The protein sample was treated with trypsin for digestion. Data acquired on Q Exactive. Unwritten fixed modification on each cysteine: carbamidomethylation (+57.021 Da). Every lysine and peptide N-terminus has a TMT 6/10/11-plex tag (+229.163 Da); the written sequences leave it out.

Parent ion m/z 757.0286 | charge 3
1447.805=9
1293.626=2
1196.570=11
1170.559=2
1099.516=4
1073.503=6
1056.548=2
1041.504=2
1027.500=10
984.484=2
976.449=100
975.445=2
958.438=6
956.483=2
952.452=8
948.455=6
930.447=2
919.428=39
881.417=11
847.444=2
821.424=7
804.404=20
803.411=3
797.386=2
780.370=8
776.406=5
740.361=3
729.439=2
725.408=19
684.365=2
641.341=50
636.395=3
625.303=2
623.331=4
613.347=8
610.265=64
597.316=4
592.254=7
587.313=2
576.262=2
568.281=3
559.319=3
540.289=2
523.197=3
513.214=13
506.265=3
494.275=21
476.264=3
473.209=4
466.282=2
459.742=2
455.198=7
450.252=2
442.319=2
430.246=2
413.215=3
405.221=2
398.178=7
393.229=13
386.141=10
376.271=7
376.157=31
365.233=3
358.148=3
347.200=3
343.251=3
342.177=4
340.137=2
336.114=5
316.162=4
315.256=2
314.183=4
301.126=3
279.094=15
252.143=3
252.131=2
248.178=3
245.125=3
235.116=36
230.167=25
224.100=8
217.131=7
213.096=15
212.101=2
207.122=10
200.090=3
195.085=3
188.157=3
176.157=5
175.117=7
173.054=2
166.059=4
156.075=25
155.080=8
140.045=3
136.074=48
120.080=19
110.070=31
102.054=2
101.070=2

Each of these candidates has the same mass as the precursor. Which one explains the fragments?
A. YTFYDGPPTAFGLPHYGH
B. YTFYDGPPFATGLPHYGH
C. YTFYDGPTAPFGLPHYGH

Select B (YTFYDGPPFATGLPHYGH).

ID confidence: very high, 99%
Ion assignments:
| m/z | ion |
|---|---|
| 110.070 | H immonium |
| 120.080 | F immonium |
| 136.074 | Y immonium |
| 155.080 | int(GP) |
| 156.075 | y1 |
| 173.054 | int(DG) |
| 195.085 | y2-H2O |
| 207.122 | int(PH-CO) |
| 213.096 | y2 |
| 217.131 | int(PF-CO) |
| 230.167 | intact tag |
| 235.116 | int(PH) |
| 245.125 | int(PF) |
| 252.131 | int(GPP) |
| 279.094 | int(YD) |
| 301.126 | int(HY) |
| 316.162 | int(PFA) |
| 336.114 | int(YDG) |
| 342.177 | int(PPF) |
| 358.148 | y3-H2O |
| 365.233 | a1 |
| 376.157 | y3 |
| 393.229 | b1 |
| 398.178 | int(PHY) |
| 405.221 | int(GLPH) |
| 413.215 | int(PPFA) |
| 455.198 | int(PHYG) |
| 466.282 | a2 |
| 476.264 | b2-H2O |
| 494.275 | b2 |
| 513.214 | y4 |
| 587.313 | int(PFATGL) |
| 610.265 | y5 |
| 613.347 | a3 |
| 623.331 | b3-H2O |
| 641.341 | b3 |
| 776.406 | a4 |
| 780.370 | y7 |
| 804.404 | b4 |
| 881.417 | y8 |
| 919.428 | b5 |
| 948.455 | a6 |
| 952.452 | y9 |
| 958.438 | b6-H2O |
| 976.449 | b6 |
| 1073.503 | b7 |
| 1099.516 | y10 |
| 1170.559 | b8 |
| 1196.570 | y11 |
| 1293.626 | y12 |